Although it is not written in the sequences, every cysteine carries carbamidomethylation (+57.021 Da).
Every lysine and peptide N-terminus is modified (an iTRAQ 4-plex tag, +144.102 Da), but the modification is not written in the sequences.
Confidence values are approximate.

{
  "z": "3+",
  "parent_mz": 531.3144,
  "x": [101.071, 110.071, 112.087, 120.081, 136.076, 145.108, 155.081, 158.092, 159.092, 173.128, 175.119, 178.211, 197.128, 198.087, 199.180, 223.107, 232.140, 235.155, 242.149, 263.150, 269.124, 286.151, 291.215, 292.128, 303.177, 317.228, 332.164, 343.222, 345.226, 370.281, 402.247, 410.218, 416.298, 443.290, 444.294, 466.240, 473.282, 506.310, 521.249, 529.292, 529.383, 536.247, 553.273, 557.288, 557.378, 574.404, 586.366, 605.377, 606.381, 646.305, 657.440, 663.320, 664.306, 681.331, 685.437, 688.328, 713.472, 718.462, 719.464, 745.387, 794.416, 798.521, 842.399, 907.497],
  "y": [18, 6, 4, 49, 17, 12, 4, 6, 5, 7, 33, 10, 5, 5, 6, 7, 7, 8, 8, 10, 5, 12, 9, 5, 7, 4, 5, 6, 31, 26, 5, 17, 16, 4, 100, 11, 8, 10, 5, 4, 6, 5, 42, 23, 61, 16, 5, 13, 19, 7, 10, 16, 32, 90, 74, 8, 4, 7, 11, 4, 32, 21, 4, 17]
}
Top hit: SLVLQLIQSYQR - 99%
Cleavages seen: 11 of 11
Source protein: Sentrin-specific protease 3 (Senp3, Q9EP97)
Precursor neutral mass: 1590.921 Da
Residues the ladder does not order: none
Interpreted peaks:
- 101.071: Q immonium
- 112.087: R-17 immonium
- 136.076: Y immonium
- 145.108: whole tag
- 158.092: y1-17
- 175.119: y1
- 232.140: b1
- 242.149: LQ internal
- 286.151: y2-17
- 292.128: YQ internal
- 303.177: y2
- 317.228: a2
- 332.164: y5-18^2
- 345.226: b2
- 416.298: a3
- 444.294: b3
- 466.240: y3
- 529.383: a4
- 536.247: y4-17
- 553.273: y4
- 557.378: b4
- 657.440: a5
- 663.320: y5-18
- 664.306: y5-17
- 681.331: y5
- 685.437: b5
- 794.416: y6
- 798.521: b6
- 907.497: y7

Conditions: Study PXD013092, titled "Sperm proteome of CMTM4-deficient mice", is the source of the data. Sample source (organism): Mus musculus. Conditions of this sample: material: sperm; itraq mix: Cmtm4 knockout and wild type. Digestion was done with trypsin. Mass spectrometer: Q Exactive.